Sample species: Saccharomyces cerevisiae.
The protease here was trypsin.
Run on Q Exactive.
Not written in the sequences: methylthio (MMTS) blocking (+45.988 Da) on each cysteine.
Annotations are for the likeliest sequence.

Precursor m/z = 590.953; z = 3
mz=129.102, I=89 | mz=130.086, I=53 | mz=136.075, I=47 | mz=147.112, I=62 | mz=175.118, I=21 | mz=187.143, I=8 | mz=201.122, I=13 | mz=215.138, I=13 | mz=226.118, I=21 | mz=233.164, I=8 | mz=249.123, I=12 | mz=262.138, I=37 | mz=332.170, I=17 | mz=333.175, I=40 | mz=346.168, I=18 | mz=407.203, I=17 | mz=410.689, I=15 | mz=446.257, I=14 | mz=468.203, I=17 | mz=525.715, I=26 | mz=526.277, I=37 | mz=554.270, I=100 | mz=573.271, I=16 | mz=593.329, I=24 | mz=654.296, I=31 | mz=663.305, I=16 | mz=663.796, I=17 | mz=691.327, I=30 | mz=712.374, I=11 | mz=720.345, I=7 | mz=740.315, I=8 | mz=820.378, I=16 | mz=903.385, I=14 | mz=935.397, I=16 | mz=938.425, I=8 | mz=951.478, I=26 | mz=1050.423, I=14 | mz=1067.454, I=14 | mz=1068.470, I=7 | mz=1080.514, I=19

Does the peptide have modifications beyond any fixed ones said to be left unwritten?
No modification to report.

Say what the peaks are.
147.11 is y1 +K, 262.14 is y2 +D, 333.18 is y3 +A, 446.26 is y4 +I, 593.33 is y5 +F, 951.48 is y8 +DDK, 1080.51 is y9 +E, 407.20 is b3 +RSY, 554.27 is b4 +F, 691.33 is b5 +H, 346.17 is b5++, 820.38 is b6 +E, 410.69 is b6++, 935.40 is b7 +D, 468.20 is b7++, 1050.42 is b8 +D, 525.72 is b8++, 129.10 is y1-H2O, 130.09 is y1-NH3, 654.30 is b10-H2O++, 526.28 is a4, 136.08 is Y immonium

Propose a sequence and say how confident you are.
RSYFHEDDKFIADK (very strong)

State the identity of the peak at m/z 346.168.
At m/z 346.168 the ion is b5++, which denotes the first 5 residues (RSYFH), charge 2+.

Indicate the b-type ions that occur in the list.
b3, b4, b5, b6, b7 and b8.

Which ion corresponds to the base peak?
Ion: b4. m/z: 554.270. Corresponds to the first 4 residues (RSYF), charge 1+.